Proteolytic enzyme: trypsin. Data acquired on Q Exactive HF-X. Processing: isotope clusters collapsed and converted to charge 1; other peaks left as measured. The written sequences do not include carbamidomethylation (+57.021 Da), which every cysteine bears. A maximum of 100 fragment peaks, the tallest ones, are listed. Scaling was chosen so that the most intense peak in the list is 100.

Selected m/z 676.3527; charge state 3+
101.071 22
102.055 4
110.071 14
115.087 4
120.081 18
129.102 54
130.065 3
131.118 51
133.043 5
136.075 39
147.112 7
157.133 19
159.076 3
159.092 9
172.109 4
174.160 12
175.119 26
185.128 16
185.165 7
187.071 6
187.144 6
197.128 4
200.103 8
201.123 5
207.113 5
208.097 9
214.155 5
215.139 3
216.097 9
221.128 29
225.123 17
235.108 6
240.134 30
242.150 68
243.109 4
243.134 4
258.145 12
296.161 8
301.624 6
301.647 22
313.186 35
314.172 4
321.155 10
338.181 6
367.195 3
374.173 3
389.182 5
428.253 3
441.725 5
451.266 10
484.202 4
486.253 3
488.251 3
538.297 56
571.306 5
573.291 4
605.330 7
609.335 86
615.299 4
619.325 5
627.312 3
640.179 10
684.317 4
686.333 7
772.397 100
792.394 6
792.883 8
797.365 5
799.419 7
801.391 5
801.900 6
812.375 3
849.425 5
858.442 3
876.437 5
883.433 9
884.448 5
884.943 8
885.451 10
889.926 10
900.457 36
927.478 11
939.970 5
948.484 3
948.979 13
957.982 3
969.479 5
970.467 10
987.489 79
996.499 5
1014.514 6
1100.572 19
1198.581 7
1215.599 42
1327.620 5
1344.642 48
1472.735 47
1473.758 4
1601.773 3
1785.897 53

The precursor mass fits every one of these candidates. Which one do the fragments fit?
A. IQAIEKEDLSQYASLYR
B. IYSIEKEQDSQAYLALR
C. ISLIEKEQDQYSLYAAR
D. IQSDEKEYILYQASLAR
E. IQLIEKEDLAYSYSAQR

IQAIEKEDLSQYASLYR, option A.

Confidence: 99%
Fragment annotation: 101.071 [imm Q], 102.055 [imm E], 136.075 [imm Y], 157.133 [int. AI-28], 159.076 [int. AS], 172.109 [int. QA-28], 175.119 [y1], 185.128 [int. AI], 200.103 [int. QA], 201.123 [int. LS], 207.113 [int. YA-28], 214.155 [a2], 215.139 [int. IE-28], 216.097 [int. SQ], 225.123 [b2-17], 235.108 [int. YA], 240.134 [int. EK-18], 242.150 [b2], 243.134 [int. IE], 258.145 [int. EK], 296.161 [b3-17], 313.186 [b3], 314.172 [int. AIE], 321.155 [y2-17], 338.181 [y2], 441.725 [y7-18^2], 451.266 [y3], 486.253 [int. KEDL], 538.297 [y4], 609.335 [y5], 619.325 [b11-18^2], 772.397 [y6], 792.394 [y13-18^2], 792.883 [y13-17^2], 801.391 [y13^2], 849.425 [y14-17^2], 883.433 [y7-17], 884.448 [y15-18^2], 884.943 [y15-17^2], 885.451 [y15-17^2 M+1], 900.457 [y7], 927.478 [b8], 948.484 [y16-18^2], 969.479 [y8-18], 970.467 [y8-17], 987.489 [y8], 1100.572 [y9], 1198.581 [y10-17], 1215.599 [y10], 1327.620 [y11-17], 1344.642 [y11], 1472.735 [y12], 1601.773 [y13], 1785.897 [y15]